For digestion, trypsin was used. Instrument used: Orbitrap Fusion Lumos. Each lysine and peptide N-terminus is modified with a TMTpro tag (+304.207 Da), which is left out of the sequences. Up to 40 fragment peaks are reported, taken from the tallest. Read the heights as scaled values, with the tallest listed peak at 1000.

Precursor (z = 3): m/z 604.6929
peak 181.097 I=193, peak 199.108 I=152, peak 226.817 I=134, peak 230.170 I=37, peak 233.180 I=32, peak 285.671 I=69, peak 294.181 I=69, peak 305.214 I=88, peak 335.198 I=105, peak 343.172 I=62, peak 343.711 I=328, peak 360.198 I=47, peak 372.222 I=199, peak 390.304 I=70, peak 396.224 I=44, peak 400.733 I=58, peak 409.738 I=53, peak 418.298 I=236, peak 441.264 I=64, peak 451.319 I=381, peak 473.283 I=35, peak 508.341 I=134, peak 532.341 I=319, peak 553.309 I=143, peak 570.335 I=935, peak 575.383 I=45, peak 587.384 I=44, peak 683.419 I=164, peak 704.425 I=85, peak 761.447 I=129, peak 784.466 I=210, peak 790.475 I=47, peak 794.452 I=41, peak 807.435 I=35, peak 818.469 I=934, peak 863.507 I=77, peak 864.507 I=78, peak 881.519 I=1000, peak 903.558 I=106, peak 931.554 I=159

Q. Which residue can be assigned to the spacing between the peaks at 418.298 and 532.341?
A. With a residue mass of 114.043, asparagine (N) matches the gap of 114.043.

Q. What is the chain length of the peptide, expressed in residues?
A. 15 residues.

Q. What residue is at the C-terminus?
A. That is arginine (R).

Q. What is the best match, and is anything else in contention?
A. INATGGLPTIPINAR
Conf.: confident

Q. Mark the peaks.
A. y3 (360.198), y4 (473.283), y5 (570.335), y5^2+ (285.671), y6 (683.419), y7 (784.466), y8 (881.519), y8^2+ (441.264), b1 (418.298), b2 (532.341), b4 (704.425), b5 (761.447), b6 (818.469), b7 (931.554), y3-NH3 (343.172), y5-NH3 (553.309), y8-H2O (863.507), a1 (390.304), a3 (575.383), a6 (790.475), a7 (903.558), internal PT-H2O (181.097), internal PT (199.108), internal PINA (396.224), whole tag (305.214), y8-H2O isotope (864.507)

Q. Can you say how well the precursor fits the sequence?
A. Taking 604.6936 as the calculated m/z, the error equals -1.2 ppm.

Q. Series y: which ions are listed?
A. y3, y4, y5, y6, y7 and y8.

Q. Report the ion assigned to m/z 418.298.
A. It is b1 at m/z 418.298: the first residue (I), charge 1+.

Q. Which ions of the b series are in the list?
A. b1, b2, b4, b5, b6 and b7.